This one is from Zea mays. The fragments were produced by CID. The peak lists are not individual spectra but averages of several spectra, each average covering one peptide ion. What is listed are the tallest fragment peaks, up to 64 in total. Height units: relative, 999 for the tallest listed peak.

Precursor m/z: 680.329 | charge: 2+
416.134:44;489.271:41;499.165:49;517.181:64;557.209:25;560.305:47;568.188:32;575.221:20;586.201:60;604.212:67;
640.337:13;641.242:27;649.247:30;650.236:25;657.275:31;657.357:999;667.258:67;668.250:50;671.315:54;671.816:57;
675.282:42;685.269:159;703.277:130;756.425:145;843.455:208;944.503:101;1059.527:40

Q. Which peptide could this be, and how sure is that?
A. GAGDDTSVPAAGSVR 0.99

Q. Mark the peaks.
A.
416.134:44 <b5>;489.271:41 <y5>;499.165:49 <n/a>;517.181:64 <b6>;557.209:25 <n/a>;560.305:47 <y6>;568.188:32 <n/a>;575.221:20 <n/a>;586.201:60 <b7-H2O>;604.212:67 <b7>;
640.337:13 <y7-NH3>;641.242:27 <n/a>;649.247:30 <n/a>;650.236:25 <n/a>;657.275:31 <n/a>;657.357:999 <y7>;667.258:67 <n/a>;668.250:50 <n/a>;671.315:54 <prec-H2O^2>;671.816:57 <prec-H2O^2 13C>;
675.282:42 <a8>;685.269:159 <b8-H2O>;703.277:130 <b8>;756.425:145 <y8>;843.455:208 <y9>;944.503:101 <y10>;1059.527:40 <y11>

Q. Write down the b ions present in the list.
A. b5, b6, b7 and b8.